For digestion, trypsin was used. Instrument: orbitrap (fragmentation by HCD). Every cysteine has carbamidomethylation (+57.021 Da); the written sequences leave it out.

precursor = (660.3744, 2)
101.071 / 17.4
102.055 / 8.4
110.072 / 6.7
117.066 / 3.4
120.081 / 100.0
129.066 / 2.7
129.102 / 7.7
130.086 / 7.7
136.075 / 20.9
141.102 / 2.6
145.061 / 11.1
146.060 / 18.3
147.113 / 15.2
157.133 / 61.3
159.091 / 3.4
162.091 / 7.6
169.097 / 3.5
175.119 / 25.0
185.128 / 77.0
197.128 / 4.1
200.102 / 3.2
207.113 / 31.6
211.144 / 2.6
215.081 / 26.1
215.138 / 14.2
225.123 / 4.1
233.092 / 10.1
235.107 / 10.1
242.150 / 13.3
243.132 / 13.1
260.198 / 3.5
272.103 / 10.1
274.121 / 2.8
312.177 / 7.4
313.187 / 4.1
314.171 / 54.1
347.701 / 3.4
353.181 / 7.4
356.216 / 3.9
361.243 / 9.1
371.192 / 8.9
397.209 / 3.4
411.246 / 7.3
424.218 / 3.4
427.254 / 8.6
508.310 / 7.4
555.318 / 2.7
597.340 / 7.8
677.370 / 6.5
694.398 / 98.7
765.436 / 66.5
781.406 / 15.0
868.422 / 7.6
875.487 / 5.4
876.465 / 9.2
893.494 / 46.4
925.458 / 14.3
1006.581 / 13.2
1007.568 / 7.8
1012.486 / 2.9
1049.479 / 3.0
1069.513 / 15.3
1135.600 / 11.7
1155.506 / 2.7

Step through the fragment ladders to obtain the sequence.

Charge 2+ and m/z 660.3744 put the neutral mass of the precursor at 1318.734 Da.

y series, C-terminal residue first, counted from water plus a proton (19.018):
y1 175.119: +156.101 = R
y2 312.177: +137.058 = H
y3 411.246: +99.069 = V
y? 597.340: +186.094 = possibly W, or S + V (order not shown)
y? 694.398: +97.058 = P
y? 765.436: +71.038 = A
y? 893.494: +128.058 = Q
y? 1006.581: +113.087 = L/I
From the last y ion up to MH+: 313.16 = residues left unassigned

Series: b; read from: N-terminus; start: a proton (1.007):
b2 185.128: +184.121 = possibly A + L/I (order not shown)
b3 314.171: +129.043 = E
b4 427.254: +113.083 = L/I
b5 555.318: +128.064 = Q

That gives <184.121>ELQAP<186.094>VHR; these steps do not settle the rest. Mass does not tell L from I, so L stands for either.

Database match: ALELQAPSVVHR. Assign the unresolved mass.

184.121 Da is AL, whose residues add up to 184.121.
186.094 Da is SV, whose residues add up to 186.100.
Whole peptide: calculated 1318.736 Da, measured 1318.734.

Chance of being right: 0.99
What each peak is: 101.071 [immonium Q], 102.055 [immonium E], 110.072 [immonium H], 141.102 [int(AP-CO)], 157.133 [a2], 169.097 [int(AP)], 175.119 [y1], 185.128 [b2], 200.102 [int(QA)], 215.138 [int(LE-CO)], 225.123 [int(LE-H2O)], 242.150 [int(LQ)], 243.132 [int(LE)], 312.177 [y2], 313.187 [int(LQA)], 314.171 [b3], 347.701 [y6++], 353.181 [int(ELQ-H2O)], 356.216 [int(LEL)], 371.192 [int(ELQ)], 411.246 [y3], 427.254 [b4], 555.318 [b5], 597.340 [y5], 677.370 [y6-NH3], 694.398 [y6], 765.436 [y7], 875.487 [y8-H2O], 876.465 [y8-NH3], 893.494 [y8], 1006.581 [y9]